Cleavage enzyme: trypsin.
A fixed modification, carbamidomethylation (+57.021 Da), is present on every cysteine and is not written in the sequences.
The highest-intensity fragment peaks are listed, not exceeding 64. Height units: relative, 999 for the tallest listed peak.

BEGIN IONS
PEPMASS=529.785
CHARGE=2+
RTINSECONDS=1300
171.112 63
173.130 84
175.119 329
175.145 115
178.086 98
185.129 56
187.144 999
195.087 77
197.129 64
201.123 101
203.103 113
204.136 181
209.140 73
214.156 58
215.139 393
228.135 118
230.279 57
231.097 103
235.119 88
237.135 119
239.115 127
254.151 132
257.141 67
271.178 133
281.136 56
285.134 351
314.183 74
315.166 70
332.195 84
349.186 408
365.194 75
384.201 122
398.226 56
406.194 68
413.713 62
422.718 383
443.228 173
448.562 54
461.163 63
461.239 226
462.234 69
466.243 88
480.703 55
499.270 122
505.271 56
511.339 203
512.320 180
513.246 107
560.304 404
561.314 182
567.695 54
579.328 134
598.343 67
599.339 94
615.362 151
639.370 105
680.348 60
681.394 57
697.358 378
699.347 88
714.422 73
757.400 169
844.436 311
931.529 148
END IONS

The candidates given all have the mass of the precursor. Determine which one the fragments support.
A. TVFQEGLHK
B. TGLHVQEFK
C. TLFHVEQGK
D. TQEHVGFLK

Option C. b and y ions matched: 1 for A, 0 for B, 11 for C and 0 for D.

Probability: 99%
Peak identities:
mz,ion
187.144,a2
197.129,b2-H2O
204.136,y2
209.140,internal-HV-CO
215.139,b2
237.135,internal-HV
257.141,internal-FH-CO
285.134,internal-FH
314.183,y3-H2O
315.166,y3-NH3
332.195,y3
349.186,y6++
413.713,y7-H2O++
422.718,y7++
443.228,y4-H2O
461.239,y4
499.270,b4
513.246,internal-FHVE
560.304,y5
598.343,b5
680.348,y6-NH3
697.358,y6
844.436,y7